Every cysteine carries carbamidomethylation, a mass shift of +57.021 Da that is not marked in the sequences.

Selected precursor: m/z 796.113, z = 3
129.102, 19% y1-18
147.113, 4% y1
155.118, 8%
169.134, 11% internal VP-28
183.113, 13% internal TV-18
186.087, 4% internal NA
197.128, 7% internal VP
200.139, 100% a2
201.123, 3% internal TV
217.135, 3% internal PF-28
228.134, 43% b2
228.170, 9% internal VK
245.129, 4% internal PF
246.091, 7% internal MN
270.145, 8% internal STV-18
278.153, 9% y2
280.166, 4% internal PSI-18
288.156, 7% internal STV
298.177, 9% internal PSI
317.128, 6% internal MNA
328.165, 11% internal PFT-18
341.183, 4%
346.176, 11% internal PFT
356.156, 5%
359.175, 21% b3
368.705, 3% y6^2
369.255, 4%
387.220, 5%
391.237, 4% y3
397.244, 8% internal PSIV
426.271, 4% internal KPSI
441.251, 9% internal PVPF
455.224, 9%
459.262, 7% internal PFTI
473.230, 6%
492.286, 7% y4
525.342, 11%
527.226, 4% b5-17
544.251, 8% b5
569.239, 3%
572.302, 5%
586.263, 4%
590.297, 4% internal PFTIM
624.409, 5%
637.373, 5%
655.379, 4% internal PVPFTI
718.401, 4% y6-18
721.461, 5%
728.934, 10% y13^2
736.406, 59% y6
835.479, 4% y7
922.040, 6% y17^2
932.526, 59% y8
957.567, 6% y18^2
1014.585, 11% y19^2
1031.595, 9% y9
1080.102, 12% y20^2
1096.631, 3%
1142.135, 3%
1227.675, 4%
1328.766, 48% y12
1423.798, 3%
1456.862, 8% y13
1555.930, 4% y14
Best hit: NLMNASTVVKPSIVPVPFTIMK
Confidence in the match: high, 99%
Calculated mass: 2385.3164 Da | Observed mass: 2385.317 Da | Order not fixed by the main ion series: N1-L2, S6-V8, P11-I13, P17-F18

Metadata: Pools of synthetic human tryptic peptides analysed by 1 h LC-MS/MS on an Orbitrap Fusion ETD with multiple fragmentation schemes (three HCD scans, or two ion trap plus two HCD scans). Sample details: run type: standard. Which fragmentation method? HCD. These are synthetic peptides, not a digest.